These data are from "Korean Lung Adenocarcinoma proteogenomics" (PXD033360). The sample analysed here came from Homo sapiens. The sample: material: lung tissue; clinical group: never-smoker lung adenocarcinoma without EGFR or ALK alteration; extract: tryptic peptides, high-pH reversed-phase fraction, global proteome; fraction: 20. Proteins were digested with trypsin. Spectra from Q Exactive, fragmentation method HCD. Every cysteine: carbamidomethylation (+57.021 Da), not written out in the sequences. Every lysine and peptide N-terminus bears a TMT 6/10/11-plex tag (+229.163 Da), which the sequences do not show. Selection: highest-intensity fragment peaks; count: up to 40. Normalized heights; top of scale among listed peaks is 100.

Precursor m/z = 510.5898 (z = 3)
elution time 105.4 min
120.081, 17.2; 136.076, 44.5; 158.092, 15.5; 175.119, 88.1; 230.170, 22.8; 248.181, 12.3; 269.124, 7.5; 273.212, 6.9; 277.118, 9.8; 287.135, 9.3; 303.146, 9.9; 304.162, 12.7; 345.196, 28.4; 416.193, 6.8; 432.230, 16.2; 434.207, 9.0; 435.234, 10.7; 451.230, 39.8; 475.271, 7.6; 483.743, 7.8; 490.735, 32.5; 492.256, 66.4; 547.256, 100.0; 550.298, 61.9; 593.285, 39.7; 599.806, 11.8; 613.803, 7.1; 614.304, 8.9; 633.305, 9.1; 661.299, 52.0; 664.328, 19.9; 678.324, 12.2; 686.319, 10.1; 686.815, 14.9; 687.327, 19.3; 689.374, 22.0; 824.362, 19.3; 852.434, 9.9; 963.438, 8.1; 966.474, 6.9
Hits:
1) DSDNYRVFER, 0.99
Modified residues: only the fixed ones | Precursor mass error: +0.2 ppm | Explained intensity: 86% | Cleavages seen: 9 of 9 | Protein's organism: Homo sapiens
Fragment matches: F immonium at 120.081 | Y immonium at 136.076 | y1-NH3 at 158.092 | y1 at 175.119 | intact tag at 230.170 | internal-FE at 277.118 | y2-NH3 at 287.135 | y2 at 304.162 | b1 at 345.196 | b2 at 432.230 | y3-NH3 at 434.207 | y6^2 at 435.234 | y3 at 451.230 | y7-NH3^2 at 483.743 | b6^2 at 490.735 | y7^2 at 492.256 | b3 at 547.256 | y4 at 550.298 | y9^2 at 593.285 | b8^2 at 613.803 | b8^2+i at 614.304 | a4 at 633.305 | b4 at 661.299 | b9^2 at 678.324 | y5-NH3 at 689.374 | b5 at 824.362 | y6-NH3 at 852.434 | b6-NH3 at 963.438 | y7-NH3 at 966.474